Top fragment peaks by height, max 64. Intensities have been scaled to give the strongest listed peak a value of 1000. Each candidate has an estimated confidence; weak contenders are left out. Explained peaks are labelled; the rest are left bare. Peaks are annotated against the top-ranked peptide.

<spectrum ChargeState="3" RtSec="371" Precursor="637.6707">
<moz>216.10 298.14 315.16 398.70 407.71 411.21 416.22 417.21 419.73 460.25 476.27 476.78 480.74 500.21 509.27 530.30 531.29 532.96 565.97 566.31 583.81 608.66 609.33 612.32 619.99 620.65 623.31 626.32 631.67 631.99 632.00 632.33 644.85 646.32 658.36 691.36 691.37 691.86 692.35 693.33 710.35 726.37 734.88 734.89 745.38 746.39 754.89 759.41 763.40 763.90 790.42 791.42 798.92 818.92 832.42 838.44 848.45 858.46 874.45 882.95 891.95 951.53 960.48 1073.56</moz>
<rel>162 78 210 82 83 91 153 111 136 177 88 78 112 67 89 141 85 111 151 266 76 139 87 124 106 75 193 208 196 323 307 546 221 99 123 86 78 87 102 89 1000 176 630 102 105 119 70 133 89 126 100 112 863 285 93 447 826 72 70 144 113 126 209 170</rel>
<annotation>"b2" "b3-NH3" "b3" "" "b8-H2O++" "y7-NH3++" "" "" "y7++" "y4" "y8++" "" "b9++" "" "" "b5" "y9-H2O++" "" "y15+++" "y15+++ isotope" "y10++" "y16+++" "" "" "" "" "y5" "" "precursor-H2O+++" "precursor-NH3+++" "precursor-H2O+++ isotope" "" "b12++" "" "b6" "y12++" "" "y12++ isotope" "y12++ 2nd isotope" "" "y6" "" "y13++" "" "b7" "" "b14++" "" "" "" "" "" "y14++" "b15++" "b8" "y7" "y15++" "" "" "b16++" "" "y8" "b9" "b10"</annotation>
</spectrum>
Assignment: SQVKSQSSQLKSYGQQK, probability 99%
Monoisotopic mass: 1909.9858 Da; Error: +2.4 ppm; Matched intensity: 72%; Bond coverage: 16 of 16; From protein: Svs2 protein (Semg1, Q3B802); Position in protein: 255-271; Order not fixed by the main ion series: none

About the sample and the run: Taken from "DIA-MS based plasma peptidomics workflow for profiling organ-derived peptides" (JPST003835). The sample analysed here came from Mus musculus. Sample details: material: muscle; extract: endogenous peptide extract. Proteolytic digestion was not part of the sample preparation. Mass spectrometer used: timsTOF HT.